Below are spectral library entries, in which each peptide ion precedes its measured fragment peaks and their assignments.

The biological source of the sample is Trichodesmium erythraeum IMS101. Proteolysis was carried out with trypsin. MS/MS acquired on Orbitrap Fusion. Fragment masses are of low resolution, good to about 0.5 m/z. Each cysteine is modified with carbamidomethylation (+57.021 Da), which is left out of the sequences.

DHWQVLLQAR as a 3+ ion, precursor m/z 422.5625
m=130.2 h=10
m=158.1 h=10 y_1-NH3
m=175.1 h=34 y_1
m=200.2 h=9
m=225.1 h=12 a_2
m=229.1 h=9 y_2-NH3
m=236.1 h=9
m=242.2 h=8
m=246.2 h=14 y_2
m=253.1 h=64 b_2
m=254.1 h=8
m=270.1 h=12
m=315.2 h=11
m=339.1 h=12
m=340.1 h=9
m=357.1 h=15
m=374.2 h=46 y_3
m=375.2 h=11 y_3 M+1
m=417.2 h=14
m=438.1 h=10
m=439.2 h=64 b_3
m=440.1 h=22 b_3 M+1
m=452.2 h=11
m=456.2 h=23
m=457.2 h=10
m=470.3 h=8 y_4-NH3
m=480.2 h=8
m=487.3 h=100 y_4
m=488.3 h=36 y_4 M+1
m=530.3 h=18
m=539.2 h=7 a_4
m=549.2 h=10 b_4-H2O
m=567.2 h=91 b_4
m=568.2 h=37 b_4 M+1
m=600.4 h=45 y_5
m=601.3 h=16 y_5 M+1
m=615.4 h=7
m=638.3 h=8
m=666.3 h=28 b_5
m=667.3 h=14 b_5 M+1
Match probability: 99%

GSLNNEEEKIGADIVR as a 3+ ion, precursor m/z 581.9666
m=129.2 h=15
m=173.2 h=7
m=175.2 h=9 y_1
m=212.2 h=5
m=228.3 h=5
m=229.2 h=7
m=240.2 h=17 b_3-H2O
m=241.2 h=5
m=244.2 h=5
m=358.2 h=6
m=387.3 h=23 y_3
m=388.3 h=7 y_3 M+1
m=502.3 h=16 y_4
m=503.3 h=5 y_4 M+1
m=556.3 h=6
m=556.8 h=6
m=573.4 h=13 y_5
m=574.4 h=5 y_5 M+1
m=630.4 h=100 y_6
m=631.4 h=43 y_6 M+1
m=632.4 h=9
m=686.9 h=7
m=687.4 h=14 y_12^2
m=687.8 h=7
m=727.3 h=8
m=735.4 h=11
m=735.8 h=13 b_14^2
m=736.3 h=7
m=743.5 h=55 y_7
m=743.9 h=17 y_13^2
m=744.4 h=57
m=744.8 h=15
m=745.4 h=9
m=800.9 h=6
m=871.5 h=17 y_8
m=872.5 h=10 y_8 M+1
m=1000.5 h=11 y_9
m=1001.6 h=9
m=1129.6 h=9 y_10
m=1130.6 h=9
Match probability: 99%

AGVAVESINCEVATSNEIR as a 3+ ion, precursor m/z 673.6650
m=129.1 h=12 b_2
m=136.1 h=25
m=175.1 h=20 y_1
m=185.1 h=11
m=199.1 h=12
m=201.1 h=12
m=228.1 h=23 b_3
m=237.2 h=16
m=284.1 h=11
m=288.2 h=12 y_2
m=299.2 h=16 b_4
m=318.1 h=11
m=428.3 h=10
m=514.3 h=10 y_4-NH3
m=521.2 h=13
m=524.3 h=20
m=531.3 h=12 y_4
m=618.3 h=38 y_5
m=634.3 h=13
m=690.3 h=18
m=691.3 h=10
m=719.3 h=62 y_6
m=720.4 h=17 y_6 M+1
m=747.3 h=10 y_13^2
m=747.8 h=10
m=772.4 h=15 y_7-H2O
m=773.3 h=13
m=774.3 h=13
m=790.4 h=100 y_7
m=791.4 h=39 y_7 M+1
m=816.4 h=84
m=848.4 h=11
m=871.4 h=13 y_8-H2O
m=873.4 h=12
m=889.4 h=43 y_8
m=890.3 h=11 y_8 M+1
m=917.5 h=29
m=1018.5 h=13 y_9
m=1126.6 h=12
m=1145.6 h=12
Match probability: 99%

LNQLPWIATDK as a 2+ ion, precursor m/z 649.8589
m=129.1 h=12 y_1-H2O
m=136.1 h=8
m=175.1 h=9
m=183.1 h=10
m=199.1 h=8
m=211.1 h=11 b_2-NH3
m=214.1 h=8
m=226.2 h=10
m=228.1 h=18 b_2
m=243.1 h=15
m=245.2 h=9
m=256.1 h=12
m=284.2 h=30
m=339.1 h=15 b_3-NH3
m=356.1 h=32 b_3
m=357.2 h=11 b_3 M+1
m=376.1 h=9
m=397.2 h=27
m=398.2 h=12
m=399.2 h=8
m=407.2 h=14
m=416.2 h=14 y_4-H2O or y_7^2
m=424.2 h=9
m=434.2 h=32 y_4
m=442.2 h=8
m=468.3 h=18
m=498.3 h=11
m=547.3 h=18 y_5
m=684.3 h=9
m=685.3 h=9
m=713.4 h=12
m=733.4 h=10 y_6
m=770.4 h=32
m=771.4 h=13
m=786.4 h=16
m=812.4 h=11 y_7-H2O
m=830.4 h=100 y_7
m=831.4 h=42 y_7 M+1
m=943.5 h=18 y_8
m=1027.6 h=8
Match probability: 99%